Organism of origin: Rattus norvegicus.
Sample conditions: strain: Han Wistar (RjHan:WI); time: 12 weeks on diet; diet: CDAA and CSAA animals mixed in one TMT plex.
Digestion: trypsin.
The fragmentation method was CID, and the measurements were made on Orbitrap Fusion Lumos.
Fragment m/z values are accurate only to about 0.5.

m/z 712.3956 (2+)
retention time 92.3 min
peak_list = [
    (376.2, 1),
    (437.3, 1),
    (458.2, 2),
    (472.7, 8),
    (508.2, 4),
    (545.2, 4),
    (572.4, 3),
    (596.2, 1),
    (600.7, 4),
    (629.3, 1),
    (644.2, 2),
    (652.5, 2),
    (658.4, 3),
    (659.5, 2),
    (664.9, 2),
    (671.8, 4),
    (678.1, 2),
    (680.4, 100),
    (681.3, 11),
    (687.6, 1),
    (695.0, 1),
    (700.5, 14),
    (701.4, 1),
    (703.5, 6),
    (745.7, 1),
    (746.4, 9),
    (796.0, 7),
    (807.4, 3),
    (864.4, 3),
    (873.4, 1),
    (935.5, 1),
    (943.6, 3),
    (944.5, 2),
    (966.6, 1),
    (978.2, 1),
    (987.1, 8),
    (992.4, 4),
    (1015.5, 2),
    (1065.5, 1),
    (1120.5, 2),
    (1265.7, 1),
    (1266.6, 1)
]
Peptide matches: {"(tmt)-EVNEM(ox)TVK(tmt)": "90%"}
Monoisotopic mass: 1422.7794 Da
Explained intensity: 4%
Precursor neutral mass: 1422.777 Da
Residues the ladder does not order: E1-N3, E4-K8
Assignments:
ion	m/z
b3	572.4
precursor-18(2+)	703.5